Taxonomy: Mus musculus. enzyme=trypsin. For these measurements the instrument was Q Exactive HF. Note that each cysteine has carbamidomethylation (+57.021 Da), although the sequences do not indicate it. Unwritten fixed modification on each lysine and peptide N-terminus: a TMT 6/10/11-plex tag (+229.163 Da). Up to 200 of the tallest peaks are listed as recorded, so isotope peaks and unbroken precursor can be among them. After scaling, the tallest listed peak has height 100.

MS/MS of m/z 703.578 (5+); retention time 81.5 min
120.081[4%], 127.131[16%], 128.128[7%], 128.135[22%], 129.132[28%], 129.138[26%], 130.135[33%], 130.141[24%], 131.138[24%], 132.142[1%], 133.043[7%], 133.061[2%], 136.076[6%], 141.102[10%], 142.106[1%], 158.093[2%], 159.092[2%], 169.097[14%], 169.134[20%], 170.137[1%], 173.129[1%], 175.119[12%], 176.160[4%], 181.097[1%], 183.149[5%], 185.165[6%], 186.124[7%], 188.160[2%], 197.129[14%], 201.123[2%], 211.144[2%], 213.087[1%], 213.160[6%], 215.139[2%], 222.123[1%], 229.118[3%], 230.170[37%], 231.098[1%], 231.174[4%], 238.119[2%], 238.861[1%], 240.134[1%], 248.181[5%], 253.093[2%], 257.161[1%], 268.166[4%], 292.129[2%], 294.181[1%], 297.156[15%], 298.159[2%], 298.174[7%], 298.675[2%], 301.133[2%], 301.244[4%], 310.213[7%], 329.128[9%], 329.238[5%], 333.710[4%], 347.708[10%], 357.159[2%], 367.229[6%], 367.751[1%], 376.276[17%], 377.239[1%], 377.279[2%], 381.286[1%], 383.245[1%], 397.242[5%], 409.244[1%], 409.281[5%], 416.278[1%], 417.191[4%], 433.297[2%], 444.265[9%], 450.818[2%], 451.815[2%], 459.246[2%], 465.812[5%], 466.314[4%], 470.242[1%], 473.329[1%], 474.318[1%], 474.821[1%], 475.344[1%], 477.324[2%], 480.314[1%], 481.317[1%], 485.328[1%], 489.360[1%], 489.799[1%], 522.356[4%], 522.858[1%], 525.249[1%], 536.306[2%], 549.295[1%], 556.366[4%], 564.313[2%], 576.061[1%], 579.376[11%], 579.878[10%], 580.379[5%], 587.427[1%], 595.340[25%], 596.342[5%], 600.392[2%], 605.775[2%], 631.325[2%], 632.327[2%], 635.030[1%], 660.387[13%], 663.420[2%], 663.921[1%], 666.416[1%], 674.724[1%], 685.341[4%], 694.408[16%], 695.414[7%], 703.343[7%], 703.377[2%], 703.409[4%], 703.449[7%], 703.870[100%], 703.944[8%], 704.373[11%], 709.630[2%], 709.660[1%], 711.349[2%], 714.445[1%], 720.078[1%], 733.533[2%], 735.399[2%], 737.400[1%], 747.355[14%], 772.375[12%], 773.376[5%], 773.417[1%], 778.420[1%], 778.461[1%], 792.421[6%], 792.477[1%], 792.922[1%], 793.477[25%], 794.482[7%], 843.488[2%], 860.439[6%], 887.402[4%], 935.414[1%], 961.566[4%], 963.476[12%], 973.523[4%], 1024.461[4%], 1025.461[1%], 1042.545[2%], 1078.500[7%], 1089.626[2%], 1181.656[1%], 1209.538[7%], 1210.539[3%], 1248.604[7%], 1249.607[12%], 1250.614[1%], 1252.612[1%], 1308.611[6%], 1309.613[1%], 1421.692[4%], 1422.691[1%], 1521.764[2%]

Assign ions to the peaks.
175.119 = y1 | 459.246 = y3 | 685.341 = y5 | 229.118 = y5+++ | 772.375 = y6 | 887.402 = y7 | 1024.461 = y8 | 1209.538 = y10 | 1308.611 = y11 | 1421.692 = y12 | 711.349 = y12++ | 367.229 = b1 | 480.314 = b2 | 595.340 = b3 | 298.174 = b3++ | 694.408 = b4 | 347.708 = b4++ | 793.477 = b5 | 397.242 = b5++ | 961.566 = b7 | 1089.626 = b8 | 158.093 = y1-NH3 | 536.306 = b8-H2O++ | 666.416 = a4 | 240.134 = int. APA | 268.166 = int. VPA | 297.156 = int. PAQ | 310.213 = int. PVL | 329.128 = int. PAC | 357.159 = int. CPV | 409.281 = int. PVLV | 470.242 = int. CPVL | 525.249 = int. PACPV | 564.313 = int. PAQPVA | 120.081 = imm(F) | 133.043 = imm(C(cam)) | 230.170 = tag ion | 127.131 = reporter | 128.128 = reporter | 128.135 = reporter | 129.132 = reporter | 129.138 = reporter | 130.135 = reporter | 130.141 = reporter | 131.138 = reporter | 132.142 = reporter isotope | 231.174 = tag ion isotope | 298.159 = int. PAQ isotope | 298.675 = b3++ isotope | 596.342 = b3 isotope | 695.414 = b4 isotope | 773.376 = y6 isotope | 794.482 = b5 isotope | 1025.461 = y8 isotope | 1210.539 = y10 isotope | 1309.613 = y11 isotope | 1422.691 = y12 isotope

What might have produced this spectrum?
HLDVVPAQPVAPACPVLVLVGQHDSPEFHR
Estimated probability: 99%
Alternatives: -